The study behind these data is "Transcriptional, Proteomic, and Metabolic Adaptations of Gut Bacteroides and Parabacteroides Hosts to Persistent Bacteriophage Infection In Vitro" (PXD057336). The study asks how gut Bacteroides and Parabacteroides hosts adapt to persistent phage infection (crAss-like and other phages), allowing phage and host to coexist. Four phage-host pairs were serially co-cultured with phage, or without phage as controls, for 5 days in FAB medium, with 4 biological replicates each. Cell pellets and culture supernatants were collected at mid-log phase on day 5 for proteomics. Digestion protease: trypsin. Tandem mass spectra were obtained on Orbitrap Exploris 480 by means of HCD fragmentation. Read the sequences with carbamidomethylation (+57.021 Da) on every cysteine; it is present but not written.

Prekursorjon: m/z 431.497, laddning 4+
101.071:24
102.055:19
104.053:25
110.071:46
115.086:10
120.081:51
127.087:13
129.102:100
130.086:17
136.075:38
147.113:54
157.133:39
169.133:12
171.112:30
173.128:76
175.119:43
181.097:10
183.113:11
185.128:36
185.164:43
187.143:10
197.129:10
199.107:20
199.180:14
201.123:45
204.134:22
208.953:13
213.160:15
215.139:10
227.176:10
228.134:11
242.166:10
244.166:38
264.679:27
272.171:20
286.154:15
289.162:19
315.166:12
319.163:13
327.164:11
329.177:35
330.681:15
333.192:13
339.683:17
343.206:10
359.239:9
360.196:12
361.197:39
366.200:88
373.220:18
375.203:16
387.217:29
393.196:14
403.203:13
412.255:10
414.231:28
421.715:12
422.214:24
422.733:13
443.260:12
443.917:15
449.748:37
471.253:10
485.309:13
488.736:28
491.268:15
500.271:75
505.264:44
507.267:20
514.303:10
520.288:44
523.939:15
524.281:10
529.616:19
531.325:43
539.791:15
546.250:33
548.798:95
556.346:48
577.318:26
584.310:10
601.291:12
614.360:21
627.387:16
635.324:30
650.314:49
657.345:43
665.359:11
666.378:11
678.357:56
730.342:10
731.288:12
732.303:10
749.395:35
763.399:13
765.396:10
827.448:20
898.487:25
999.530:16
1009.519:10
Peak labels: y1 at 175.119; y2 at 272.171; y3 at 373.220; y4 at 520.288; y5 at 657.345; y5++ at 329.177; y7 at 827.448; y7++ at 414.231; y8 at 898.487; y8++ at 449.748; y9 at 999.530; y9++ at 500.271; y10++ at 548.798; y10+++ at 366.200; y11++ at 584.310; b5 at 485.309; b6 at 556.346; b7 at 627.387; y9-H2O++ at 491.268; y10-H2O++ at 539.791; internal GSVA at 315.166; internal PTAG at 327.164; Imm-H at 110.071; Imm-F at 120.081
Candidate: IKGSVAAPTAGLHFTPR (99%)
Modifications: none | Elemental formula: C78H127N23O21 | Explained intensity: 33% | Bond coverage: 11 of 16 | Precursor neutral mass: 1721.959 Da